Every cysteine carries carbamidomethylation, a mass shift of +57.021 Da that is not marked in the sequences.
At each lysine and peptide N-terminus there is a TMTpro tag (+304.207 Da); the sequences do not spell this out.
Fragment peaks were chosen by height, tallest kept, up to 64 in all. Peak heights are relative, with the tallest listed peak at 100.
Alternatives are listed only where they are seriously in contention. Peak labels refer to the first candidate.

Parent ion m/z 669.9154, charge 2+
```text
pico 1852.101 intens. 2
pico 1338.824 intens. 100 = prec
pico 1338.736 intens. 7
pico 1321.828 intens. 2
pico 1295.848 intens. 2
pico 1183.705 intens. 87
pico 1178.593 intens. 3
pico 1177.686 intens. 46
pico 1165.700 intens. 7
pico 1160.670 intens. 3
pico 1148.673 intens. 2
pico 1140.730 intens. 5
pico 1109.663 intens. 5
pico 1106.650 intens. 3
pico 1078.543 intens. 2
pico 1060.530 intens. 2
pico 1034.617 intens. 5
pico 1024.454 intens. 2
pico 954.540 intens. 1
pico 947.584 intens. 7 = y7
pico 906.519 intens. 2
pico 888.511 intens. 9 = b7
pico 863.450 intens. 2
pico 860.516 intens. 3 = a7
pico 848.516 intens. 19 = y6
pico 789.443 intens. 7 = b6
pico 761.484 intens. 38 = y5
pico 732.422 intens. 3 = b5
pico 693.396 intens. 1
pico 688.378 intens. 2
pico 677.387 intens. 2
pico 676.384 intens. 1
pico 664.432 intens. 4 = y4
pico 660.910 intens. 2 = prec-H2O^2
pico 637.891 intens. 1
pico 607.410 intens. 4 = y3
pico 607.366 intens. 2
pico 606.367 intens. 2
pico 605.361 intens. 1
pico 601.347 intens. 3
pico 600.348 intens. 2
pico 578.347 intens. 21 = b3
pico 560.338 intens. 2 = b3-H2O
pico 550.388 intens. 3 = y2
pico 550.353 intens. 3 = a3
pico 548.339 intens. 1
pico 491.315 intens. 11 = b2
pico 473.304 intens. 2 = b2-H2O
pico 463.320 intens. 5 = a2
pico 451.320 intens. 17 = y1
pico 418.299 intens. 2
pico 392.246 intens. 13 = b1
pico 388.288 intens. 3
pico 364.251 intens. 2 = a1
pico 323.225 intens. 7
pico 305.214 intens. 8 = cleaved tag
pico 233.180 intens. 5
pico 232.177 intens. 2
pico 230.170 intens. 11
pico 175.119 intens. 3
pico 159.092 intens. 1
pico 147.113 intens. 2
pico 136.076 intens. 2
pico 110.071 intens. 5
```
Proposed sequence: SVSPGGVK
Probability correct: 99%
PTMs: only the fixed ones; Formula: C47[13C]14H105N11[15N]4O17; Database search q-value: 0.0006; Precursor neutral mass: 1337.816 Da; Cleavage: one end was not made by the enzyme

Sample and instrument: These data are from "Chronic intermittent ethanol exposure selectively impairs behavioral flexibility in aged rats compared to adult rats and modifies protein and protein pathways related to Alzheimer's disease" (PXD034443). The biological source of the sample is Rattus norvegicus. Recorded for this sample: material: hippocampus; time: young adult (8 weeks old at start); tmt mix: ethanol gavage and water gavage rats; fraction: 8. Digestion: trypsin. What were the spectra measured on? Q Exactive HF.